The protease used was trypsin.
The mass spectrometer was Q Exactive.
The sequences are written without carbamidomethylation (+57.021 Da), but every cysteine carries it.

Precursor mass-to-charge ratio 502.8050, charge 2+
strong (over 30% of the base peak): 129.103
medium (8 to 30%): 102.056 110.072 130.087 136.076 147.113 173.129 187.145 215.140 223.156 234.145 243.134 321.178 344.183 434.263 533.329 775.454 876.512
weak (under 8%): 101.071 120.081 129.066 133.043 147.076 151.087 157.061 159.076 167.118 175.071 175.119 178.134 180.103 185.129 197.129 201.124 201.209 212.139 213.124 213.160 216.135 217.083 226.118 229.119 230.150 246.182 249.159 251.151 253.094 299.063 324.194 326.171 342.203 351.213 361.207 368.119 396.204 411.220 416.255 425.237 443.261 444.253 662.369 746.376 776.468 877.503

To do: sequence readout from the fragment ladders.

The precursor sits at m/z 502.8050 with charge 2+, so the neutral mass is 1003.595 Da.

The y ladder begins at 19.018 (water plus a proton) and is read from the C-terminus:
y1 147.113: +128.095 = K
y2 234.145: +87.032 = S
y3 321.178: +87.033 = S
y4 434.263: +113.085 = L/I
y5 533.329: +99.066 = V
y6 662.369: +129.040 = E
y7 775.454: +113.085 = L/I
y8 876.512: +101.058 = T
Intact peptide (MH+) less the final y ion: 128.09 = K

Peptide: KTIEVLSSK | calculated mass: 1003.591 Da. The steps do not tell L from I, so the letters chosen there are not shown by the ladders.

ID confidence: 99%
Assignments:
y1: 147.113
y2: 234.145
y3: 321.178
y4: 434.263
y5: 533.329
y6: 662.369
y7: 775.454
y8: 876.512
b2: 230.150
y1-18: 129.103
y1-17: 130.087
y2-18: 216.135
y4-18: 416.255
b2-18: 212.139
b2-17: 213.124
internal IEV-18: 324.194
internal TIE-18: 326.171
internal IEV: 342.203
internal TIE: 344.183
Imm-E: 102.056